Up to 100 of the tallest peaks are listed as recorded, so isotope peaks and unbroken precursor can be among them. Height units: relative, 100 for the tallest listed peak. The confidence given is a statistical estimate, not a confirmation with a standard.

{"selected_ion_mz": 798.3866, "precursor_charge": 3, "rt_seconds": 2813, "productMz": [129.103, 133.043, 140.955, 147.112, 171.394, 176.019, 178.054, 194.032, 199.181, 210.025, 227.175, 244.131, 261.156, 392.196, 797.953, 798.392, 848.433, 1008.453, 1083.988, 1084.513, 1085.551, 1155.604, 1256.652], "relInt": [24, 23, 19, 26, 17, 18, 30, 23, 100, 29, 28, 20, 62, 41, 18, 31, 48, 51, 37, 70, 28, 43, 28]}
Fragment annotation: 147.112 [y1 +K] | 261.156 [y2 +N] | 392.196 [y3 +M] | 848.433 [y7] | 1008.453 [y8 +C[Carbamidomethyl]] | 1083.988 [y18++] | 227.175 [b2 +LL] | 1155.604 [b10] | 1256.652 [b11 +T] | 129.103 [y1-H2O] | 244.131 [y2-NH3] | 199.181 [a2] | 133.043 [imm. C(cam)]
Match: LLDTNRLEEATEC[Carbamidomethyl]SQQLMNK 90%
Molecular formula: C97H165N29O37S2 | Calculated monoisotopic mass: 2392.1363 Da | Mass error: +0.7 ppm | Intensity explained: 65% | Bond coverage: 8 of 19 | Precursor neutral mass: 2392.138 Da | Order not fixed by the main ion series: D3-A10, S14-L17

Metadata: The protein sample was treated with trypsin for digestion. Mass spectrometer: Q Exactive. Fragmentation method: HCD.